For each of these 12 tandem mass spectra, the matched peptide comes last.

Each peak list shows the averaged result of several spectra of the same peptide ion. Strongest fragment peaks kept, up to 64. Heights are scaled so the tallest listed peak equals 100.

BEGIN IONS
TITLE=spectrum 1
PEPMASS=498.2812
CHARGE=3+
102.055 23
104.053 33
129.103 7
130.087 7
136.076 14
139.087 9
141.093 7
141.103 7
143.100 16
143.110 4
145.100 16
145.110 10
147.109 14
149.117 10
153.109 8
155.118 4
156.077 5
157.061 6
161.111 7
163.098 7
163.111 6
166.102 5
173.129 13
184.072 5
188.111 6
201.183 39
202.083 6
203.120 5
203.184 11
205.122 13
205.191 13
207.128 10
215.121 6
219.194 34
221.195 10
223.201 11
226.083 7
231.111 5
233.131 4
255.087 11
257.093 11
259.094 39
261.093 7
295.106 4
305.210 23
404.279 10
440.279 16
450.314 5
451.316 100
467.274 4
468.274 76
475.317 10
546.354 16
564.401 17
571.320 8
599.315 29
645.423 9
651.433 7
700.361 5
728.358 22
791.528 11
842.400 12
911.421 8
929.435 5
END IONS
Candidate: (+304.21)-YMENSLK(+304.21)
Estimated confidence: high
Other candidates: none found
Stretches of unproven order: none
Fragment matches:
451.316: y1
564.401: y2
651.433: y3
468.274: b1
599.315: b2
728.358: b3
842.400: b4
929.435: b5
911.421: b5-H2O
440.279: a1
571.320: a2
700.361: a3
102.055: immonium E
104.053: immonium M
136.076: immonium Y
305.210: whole tag

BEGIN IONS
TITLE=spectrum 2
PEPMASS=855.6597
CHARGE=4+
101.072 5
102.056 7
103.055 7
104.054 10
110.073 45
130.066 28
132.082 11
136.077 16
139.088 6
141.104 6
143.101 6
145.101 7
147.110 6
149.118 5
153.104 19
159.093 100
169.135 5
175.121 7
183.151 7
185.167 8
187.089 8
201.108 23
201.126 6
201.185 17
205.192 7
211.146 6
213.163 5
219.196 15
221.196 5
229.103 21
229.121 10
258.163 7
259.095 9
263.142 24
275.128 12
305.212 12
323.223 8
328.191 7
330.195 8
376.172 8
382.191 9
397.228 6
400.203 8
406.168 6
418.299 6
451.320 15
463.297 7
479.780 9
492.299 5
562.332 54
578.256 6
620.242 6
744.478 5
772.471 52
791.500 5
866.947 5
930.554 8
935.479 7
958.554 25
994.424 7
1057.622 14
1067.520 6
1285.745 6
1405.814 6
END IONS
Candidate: (+304.21)-WAPLWVIDFPMFEDDGEGGLTAMHHPF
Estimated confidence: fairly high
Other candidates: none found
Stretches of unproven order: W1-A2, P3-L4, I7-D8, P10-E17, G18-H24, P26-F27
Fragment matches:
263.142: y2
400.203: y3
1067.520: y10
994.424: y18^2
562.332: b2
772.471: b4
958.554: b5
1057.622: b6
1285.745: b8
382.191: y3-H2O
463.297: a1
744.478: a4
930.554: a5
183.151: PL-CO internal
185.167: VI-CO internal
201.108: PM-CO internal
201.126: ID-CO internal
211.146: PL internal
213.163: VI internal
229.103: PM internal
229.121: ID internal
275.128: HH internal
328.191: VID internal
376.172: FPM internal
397.228: PLW internal
406.168: MHH internal
620.242: PMFED internal
102.056: immonium E
104.054: immonium M
110.073: immonium H
159.093: immonium W
305.212: whole tag

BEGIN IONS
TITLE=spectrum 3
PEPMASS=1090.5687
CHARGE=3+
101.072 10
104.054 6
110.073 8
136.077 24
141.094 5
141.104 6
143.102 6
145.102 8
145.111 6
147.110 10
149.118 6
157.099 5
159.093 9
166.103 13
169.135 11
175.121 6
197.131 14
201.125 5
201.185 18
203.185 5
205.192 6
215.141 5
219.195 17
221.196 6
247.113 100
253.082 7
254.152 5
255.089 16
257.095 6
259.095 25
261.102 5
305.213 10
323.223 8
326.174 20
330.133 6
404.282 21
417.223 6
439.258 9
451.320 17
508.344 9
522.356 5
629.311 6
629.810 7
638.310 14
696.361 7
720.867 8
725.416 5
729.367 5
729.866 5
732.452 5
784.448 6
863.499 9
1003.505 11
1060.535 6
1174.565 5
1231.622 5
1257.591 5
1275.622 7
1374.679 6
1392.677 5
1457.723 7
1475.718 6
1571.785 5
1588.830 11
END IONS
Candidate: (+304.21)-VSFSYDGNTVTLPVEIAEGLTAGQVGLPM
Estimated confidence: fairly high
Other candidates: none found
Stretches of unproven order: S2-S4, Y5-D6, P13-V25, G26-L27, P28-M29
Fragment matches:
247.113: y2
417.223: y4
404.282: b1
725.416: b4
1003.505: b6
1060.535: b7
1174.565: b8
1275.622: b9
1374.679: b10
1475.718: b11
1588.830: b12
1257.591: b9-H2O
1457.723: b11-H2O
1571.785: b12-NH3
326.174: PVE internal
439.258: LPVE internal
101.072: immonium Q
104.054: immonium M
136.077: immonium Y
305.213: whole tag

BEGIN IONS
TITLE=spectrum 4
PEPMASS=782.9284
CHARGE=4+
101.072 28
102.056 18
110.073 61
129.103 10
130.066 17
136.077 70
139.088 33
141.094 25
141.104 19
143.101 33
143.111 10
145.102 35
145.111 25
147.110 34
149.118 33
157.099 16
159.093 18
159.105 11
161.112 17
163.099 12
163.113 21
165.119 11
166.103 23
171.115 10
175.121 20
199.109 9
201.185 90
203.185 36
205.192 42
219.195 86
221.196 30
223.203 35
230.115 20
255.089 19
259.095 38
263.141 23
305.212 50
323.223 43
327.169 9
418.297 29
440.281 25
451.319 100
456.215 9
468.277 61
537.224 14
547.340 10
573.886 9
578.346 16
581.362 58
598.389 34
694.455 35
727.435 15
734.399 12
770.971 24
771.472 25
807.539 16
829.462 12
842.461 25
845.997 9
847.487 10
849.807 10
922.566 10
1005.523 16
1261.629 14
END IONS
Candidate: (+304.21)-YILLN(+0.98)GEK(+304.21)PTQEQYDEFK(+304.21)
Estimated confidence: high
Other candidates: none found
Stretches of unproven order: G6-K8, P9-Q13
Fragment matches:
451.319: y1
598.389: y2
727.435: y3
842.461: y4
1005.523: y5
468.277: b1
581.362: b2
694.455: b3
807.539: b4
922.566: b5
770.971: b8^2
440.281: a1
327.169: PTQ internal
456.215: PTQE internal
734.399: N(+0.98)GEK(+304.21) internal
101.072: immonium Q
102.056: immonium E
136.077: immonium Y
305.212: whole tag
771.472: b8^2 M+1

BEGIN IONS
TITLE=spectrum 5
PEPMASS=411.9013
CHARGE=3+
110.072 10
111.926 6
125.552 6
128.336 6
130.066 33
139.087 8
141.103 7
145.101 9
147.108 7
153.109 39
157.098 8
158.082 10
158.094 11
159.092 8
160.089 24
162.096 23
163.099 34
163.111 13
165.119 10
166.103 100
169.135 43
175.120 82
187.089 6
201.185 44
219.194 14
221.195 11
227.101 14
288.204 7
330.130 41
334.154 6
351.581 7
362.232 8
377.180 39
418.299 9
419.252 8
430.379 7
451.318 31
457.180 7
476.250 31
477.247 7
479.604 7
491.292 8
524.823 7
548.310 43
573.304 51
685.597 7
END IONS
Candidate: (+304.21)-WGLPVSDR
Estimated confidence: high
Other candidates: none found
Stretches of unproven order: G2-L3, S6-D7
Fragment matches:
175.120: y1
377.180: y3
476.250: y4
573.304: y5
491.292: b1
158.094: y1-NH3
159.092: immonium W
477.247: y4 M+1

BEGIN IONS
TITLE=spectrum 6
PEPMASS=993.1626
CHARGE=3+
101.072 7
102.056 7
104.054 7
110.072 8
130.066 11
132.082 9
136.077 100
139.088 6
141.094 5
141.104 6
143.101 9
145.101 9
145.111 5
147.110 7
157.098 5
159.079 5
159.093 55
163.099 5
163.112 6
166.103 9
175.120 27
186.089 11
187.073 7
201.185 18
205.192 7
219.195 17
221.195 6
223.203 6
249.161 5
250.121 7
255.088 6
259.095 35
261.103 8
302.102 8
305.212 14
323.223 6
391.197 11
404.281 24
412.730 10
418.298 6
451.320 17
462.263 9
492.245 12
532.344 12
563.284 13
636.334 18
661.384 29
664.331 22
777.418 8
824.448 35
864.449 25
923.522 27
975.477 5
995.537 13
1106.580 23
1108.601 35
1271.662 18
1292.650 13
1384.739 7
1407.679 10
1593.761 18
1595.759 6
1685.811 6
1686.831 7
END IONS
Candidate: (+304.21)-VQEYVANYIN(+0.98)ADWIESLTATSER
Estimated confidence: high
Other candidates: none found
Stretches of unproven order: A6-N7, N10-A11, I14-E15, S21-E22
Fragment matches:
175.120: y1
391.197: y3
492.245: y4
563.284: y5
664.331: y6
777.418: y7
864.449: y8
1106.580: y10
1292.650: y11
1407.679: y12
1593.761: y14
404.281: b1
532.344: b2
661.384: b3
824.448: b4
923.522: b5
1108.601: b7
1271.662: b8
1384.739: b9
975.477: y9-H2O
159.079: N(+0.98)A-CO internal
186.089: AN internal
187.073: N(+0.98)A internal
302.102: N(+0.98)AD internal
101.072: immonium Q
102.056: immonium E
136.077: immonium Y
159.093: immonium W
305.212: whole tag

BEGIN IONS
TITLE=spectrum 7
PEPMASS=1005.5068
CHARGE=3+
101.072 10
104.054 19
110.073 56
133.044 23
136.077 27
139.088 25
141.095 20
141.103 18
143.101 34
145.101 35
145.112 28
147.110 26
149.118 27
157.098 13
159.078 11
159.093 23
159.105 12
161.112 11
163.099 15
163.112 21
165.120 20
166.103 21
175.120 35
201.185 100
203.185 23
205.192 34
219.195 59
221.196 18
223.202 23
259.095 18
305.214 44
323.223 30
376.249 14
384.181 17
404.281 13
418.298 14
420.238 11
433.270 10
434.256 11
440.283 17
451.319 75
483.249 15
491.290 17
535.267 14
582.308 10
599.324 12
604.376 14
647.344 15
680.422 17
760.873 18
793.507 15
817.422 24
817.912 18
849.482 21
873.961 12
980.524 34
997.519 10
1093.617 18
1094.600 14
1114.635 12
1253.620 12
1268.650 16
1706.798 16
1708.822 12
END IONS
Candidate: (+304.21)-WLSTGMLC(+57.02)ASASSN(+0.98)ETGYLTQK(+304.21)
Estimated confidence: fairly high
Other candidates: none found
Stretches of unproven order: S3-G5, A9-E15, T16-Y18, T20-Q21
Fragment matches:
451.319: y1
680.422: y3
793.507: y4
1114.635: y7
491.290: b1
604.376: b2
849.482: b5
980.524: b6
1093.617: b7
1253.620: b8
101.072: immonium Q
104.054: immonium M
133.044: immonium C(cam)
136.077: immonium Y
159.093: immonium W
305.214: whole tag

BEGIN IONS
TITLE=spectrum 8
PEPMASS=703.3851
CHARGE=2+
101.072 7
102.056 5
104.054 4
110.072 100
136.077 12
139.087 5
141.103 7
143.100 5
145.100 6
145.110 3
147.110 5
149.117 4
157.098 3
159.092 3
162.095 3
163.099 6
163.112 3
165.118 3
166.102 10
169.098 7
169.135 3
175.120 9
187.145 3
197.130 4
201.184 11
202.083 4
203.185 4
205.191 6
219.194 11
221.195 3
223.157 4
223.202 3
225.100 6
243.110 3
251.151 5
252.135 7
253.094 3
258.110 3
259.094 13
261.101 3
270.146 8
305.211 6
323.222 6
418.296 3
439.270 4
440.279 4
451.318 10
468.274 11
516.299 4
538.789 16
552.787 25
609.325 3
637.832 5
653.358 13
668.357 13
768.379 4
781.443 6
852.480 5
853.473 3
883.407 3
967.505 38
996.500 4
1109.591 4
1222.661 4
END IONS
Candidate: (+304.21)-YAEIADHLGL
Estimated confidence: high
Other candidates: none found
Stretches of unproven order: A2-E3
Fragment matches:
439.270: y4
468.274: b1
668.357: b3
781.443: b4
852.480: b5
967.505: b6
552.787: b7^2
609.325: b8^2
637.832: b9^2
440.279: a1
223.157: HL-CO internal
225.100: DH-CO internal
251.151: HL internal
253.094: DH internal
102.056: immonium E
110.072: immonium H
136.077: immonium Y
305.211: whole tag
853.473: b5 M+1

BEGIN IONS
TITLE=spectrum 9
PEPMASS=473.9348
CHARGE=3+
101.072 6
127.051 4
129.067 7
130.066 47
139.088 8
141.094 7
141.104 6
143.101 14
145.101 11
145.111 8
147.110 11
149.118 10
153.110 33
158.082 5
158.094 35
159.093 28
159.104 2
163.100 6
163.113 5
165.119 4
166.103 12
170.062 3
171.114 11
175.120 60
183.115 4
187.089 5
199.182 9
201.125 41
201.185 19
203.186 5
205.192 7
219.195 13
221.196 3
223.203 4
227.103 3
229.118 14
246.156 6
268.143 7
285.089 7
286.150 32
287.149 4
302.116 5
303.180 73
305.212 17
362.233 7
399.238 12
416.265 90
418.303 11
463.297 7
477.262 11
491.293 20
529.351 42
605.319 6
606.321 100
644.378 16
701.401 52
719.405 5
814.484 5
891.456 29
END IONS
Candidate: (+304.21)-WDLGDIIGAR
Estimated confidence: high
Other candidates: none found
Stretches of unproven order: none
Fragment matches:
175.120: y1
246.156: y2
303.180: y3
416.265: y4
529.351: y5
644.378: y6
701.401: y7
814.484: y8
491.293: b1
606.321: b2
719.405: b3
891.456: b5
158.094: y1-NH3
286.150: y3-NH3
399.238: y4-NH3
463.297: a1
101.072: GA-CO internal
129.067: GA internal
171.114: LG internal
201.125: DL-CO internal
229.118: DL internal
159.093: immonium W
305.212: whole tag
287.149: y3-NH3 M+1

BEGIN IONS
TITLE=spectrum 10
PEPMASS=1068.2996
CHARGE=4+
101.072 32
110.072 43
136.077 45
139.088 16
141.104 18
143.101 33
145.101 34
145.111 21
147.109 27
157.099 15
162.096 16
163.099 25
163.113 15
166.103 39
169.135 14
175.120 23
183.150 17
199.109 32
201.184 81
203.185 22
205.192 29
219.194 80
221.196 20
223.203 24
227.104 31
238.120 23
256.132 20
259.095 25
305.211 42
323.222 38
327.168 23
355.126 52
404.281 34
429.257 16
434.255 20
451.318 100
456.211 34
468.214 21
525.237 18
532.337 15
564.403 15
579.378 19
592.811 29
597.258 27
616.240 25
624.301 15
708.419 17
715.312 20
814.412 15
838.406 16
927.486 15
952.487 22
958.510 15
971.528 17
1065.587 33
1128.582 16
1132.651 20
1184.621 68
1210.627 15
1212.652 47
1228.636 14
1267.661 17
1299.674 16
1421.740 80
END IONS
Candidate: (+304.21)-VQETLSAVADDGIEQSGLHIWSFGQLPESYEQK(+304.21)
Estimated confidence: fairly high
Other candidates: none found
Stretches of unproven order: E3-V8, A9-G12, I13-L26, P27-E28, S29-Y30
Fragment matches:
451.318: y1
579.378: y2
708.419: y3
958.510: y5
1184.621: y7
592.811: y7^2
927.486: y21^3
404.281: b1
532.337: b2
1132.651: b8
101.072: immonium Q
110.072: immonium H
136.077: immonium Y
305.211: whole tag

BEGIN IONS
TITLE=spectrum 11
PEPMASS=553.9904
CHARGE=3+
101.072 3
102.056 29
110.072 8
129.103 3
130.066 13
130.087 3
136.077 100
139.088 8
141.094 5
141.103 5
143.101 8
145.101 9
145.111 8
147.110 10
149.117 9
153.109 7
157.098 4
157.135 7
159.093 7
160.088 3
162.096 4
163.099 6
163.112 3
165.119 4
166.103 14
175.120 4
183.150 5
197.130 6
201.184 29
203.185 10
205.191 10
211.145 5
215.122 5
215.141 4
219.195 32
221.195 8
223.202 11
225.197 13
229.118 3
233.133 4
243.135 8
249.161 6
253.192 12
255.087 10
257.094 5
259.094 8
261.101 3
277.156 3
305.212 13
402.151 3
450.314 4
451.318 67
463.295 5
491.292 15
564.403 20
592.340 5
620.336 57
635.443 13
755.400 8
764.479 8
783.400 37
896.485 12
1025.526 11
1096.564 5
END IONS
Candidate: (+304.21)-WEYLEALK(+304.21)
Estimated confidence: high
Other candidates: none found
Stretches of unproven order: none
Fragment matches:
451.318: y1
564.403: y2
635.443: y3
764.479: y4
491.292: b1
620.336: b2
783.400: b3
896.485: b4
1025.526: b5
1096.564: b6
463.295: a1
592.340: a2
755.400: a3
215.141: LE-CO internal
243.135: LE internal
249.161: YL-CO internal
277.156: YL internal
102.056: immonium E
136.077: immonium Y
159.093: immonium W
305.212: whole tag

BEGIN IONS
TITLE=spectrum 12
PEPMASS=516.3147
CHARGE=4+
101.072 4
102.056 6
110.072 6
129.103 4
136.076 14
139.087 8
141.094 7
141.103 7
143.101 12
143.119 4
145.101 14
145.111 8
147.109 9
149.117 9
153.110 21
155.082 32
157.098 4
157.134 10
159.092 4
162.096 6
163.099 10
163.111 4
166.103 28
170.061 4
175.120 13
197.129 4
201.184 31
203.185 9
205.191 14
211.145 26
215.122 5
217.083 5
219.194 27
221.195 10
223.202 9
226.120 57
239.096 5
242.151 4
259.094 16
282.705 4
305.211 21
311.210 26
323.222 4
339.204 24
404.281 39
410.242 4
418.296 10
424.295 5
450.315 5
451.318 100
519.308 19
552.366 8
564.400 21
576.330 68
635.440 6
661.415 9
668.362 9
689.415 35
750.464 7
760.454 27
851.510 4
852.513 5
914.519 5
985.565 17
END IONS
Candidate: (+304.21)-VN(+0.98)GIAPGAILTDALK(+304.21)
Estimated confidence: high
Other candidates: none found
Stretches of unproven order: P6-G7
Fragment matches:
451.318: y1
564.400: y2
282.705: y2^2
635.440: y3
750.464: y4
851.510: y5
404.281: b1
519.308: b2
576.330: b3
689.415: b4
760.454: b5
914.519: b7
985.565: b8
661.415: a4
226.120: APG internal
242.151: GIA internal
339.204: GIAP internal
305.211: whole tag
852.513: y5 M+1

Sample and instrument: Sample from Escherichia coli. Dissociation method: HCD.